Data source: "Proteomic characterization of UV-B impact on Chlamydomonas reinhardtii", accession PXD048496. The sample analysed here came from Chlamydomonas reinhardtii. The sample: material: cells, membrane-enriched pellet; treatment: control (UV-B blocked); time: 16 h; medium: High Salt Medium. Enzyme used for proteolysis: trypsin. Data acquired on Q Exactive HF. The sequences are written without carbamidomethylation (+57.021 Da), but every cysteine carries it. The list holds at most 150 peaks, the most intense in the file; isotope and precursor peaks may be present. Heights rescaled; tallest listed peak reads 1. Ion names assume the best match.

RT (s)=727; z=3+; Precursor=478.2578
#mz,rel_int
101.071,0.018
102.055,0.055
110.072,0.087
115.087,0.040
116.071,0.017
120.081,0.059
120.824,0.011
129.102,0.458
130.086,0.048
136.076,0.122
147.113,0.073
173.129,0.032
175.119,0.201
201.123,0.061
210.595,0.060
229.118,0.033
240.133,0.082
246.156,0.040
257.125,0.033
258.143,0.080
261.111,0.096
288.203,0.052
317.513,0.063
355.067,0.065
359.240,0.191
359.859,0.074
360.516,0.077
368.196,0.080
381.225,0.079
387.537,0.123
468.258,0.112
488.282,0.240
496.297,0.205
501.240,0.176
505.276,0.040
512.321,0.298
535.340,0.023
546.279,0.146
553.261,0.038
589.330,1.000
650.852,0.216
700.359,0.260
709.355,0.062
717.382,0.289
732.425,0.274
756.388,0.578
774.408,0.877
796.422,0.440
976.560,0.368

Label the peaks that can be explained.
101.071 imm Q, 102.055 imm E, 175.119 y1, 288.203 y2, 359.240 y3, 381.225 b5-H2O, 488.282 y4, 512.321 b6, 546.279 y10(2+), 589.330 y5, 700.359 y6-NH3, 717.382 y6, 774.408 y7

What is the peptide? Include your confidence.
VKGGGLM(ox)GQTEAIR [almost certain, 99%]

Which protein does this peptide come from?
Small ribosomal subunit protein uS9c (rps9, O20029), residues 98 to 111.

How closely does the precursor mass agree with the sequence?
Against the calculated m/z of 478.2574, the error is +0.8 ppm.

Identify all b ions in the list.
b6.